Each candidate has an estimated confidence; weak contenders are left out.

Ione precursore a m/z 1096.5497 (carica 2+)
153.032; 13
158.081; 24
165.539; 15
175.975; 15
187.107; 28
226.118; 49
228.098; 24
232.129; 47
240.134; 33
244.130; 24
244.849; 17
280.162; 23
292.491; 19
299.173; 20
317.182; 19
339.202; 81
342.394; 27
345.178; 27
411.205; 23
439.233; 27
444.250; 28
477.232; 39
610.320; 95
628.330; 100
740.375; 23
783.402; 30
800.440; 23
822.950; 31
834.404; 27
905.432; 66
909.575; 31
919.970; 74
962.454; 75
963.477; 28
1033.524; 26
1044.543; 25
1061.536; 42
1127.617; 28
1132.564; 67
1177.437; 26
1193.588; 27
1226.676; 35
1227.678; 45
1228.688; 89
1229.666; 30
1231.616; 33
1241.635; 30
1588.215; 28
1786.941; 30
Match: [Carbamidomethyl]-VSISTTMGAGVAVDQAGLSASVN [low]
Measured neutral mass: 2191.085 Da
Matched peaks: 628.330 is b6-H2O | 339.202 is b3-H2O | 962.454 is b10 | 1132.564 is b12 | 905.432 is b9 | 226.118 is b2-H2O | 232.129 is y2 | 1061.536 is b11 | 477.232 is y5 | 1231.616 is b13 | 444.250 is b4 | 345.178 is int(SASV) | 834.404 is b8 | 244.130 is b2 | 299.173 is int(AGVA)

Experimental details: Sample details: method: data-dependent acquisition. Cleaved with trypsin. The data were collected using HCD fragmentation.